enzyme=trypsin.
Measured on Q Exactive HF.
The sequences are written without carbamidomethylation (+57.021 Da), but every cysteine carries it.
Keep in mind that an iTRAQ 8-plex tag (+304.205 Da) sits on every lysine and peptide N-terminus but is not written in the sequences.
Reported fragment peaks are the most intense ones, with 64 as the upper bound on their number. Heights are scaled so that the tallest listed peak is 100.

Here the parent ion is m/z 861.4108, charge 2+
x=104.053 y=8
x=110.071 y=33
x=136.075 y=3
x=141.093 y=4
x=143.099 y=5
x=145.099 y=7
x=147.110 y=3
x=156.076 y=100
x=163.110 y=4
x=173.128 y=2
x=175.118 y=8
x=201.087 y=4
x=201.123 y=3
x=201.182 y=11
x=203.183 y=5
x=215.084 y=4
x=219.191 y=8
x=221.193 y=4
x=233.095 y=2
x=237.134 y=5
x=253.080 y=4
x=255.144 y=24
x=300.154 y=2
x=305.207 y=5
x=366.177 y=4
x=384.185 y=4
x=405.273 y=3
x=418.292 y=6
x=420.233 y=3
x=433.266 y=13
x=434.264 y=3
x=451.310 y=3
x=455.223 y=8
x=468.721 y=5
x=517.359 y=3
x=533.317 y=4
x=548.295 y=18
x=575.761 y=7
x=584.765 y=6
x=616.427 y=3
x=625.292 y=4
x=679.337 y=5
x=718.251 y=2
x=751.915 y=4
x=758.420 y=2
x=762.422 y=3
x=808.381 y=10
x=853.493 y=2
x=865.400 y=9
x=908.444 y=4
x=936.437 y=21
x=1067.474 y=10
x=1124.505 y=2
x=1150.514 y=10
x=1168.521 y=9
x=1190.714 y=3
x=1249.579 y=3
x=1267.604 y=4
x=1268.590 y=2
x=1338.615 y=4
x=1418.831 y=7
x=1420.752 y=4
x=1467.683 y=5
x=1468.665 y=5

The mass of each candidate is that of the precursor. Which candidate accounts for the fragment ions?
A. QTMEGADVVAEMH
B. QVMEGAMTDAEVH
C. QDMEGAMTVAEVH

C, sequence QDMEGAMTVAEVH. A count of matched b and y ions gives 2 for A, 8 for B and 15 for C.

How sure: very strong, 99%
Peaks accounted for: y1 at 156.076, y2 at 255.144, y3 at 384.185, y4 at 455.223, b1 at 433.266, b2 at 548.295, b3 at 679.337, b4 at 808.381, b5 at 865.400, b6 at 936.437, b7 at 1067.474, b8 at 1168.521, b9 at 1267.604, b10 at 1338.615, b11 at 1467.683, y2-H2O at 237.134, y3-H2O at 366.177, b8-H2O at 1150.514, b9-H2O at 1249.579, a1 at 405.273, a6 at 908.444, TV-CO internal at 173.128, AE internal at 201.087, TV internal at 201.123, MT-H2O internal at 215.084, MT internal at 233.095, VAE internal at 300.154, immonium M at 104.053, immonium H at 110.071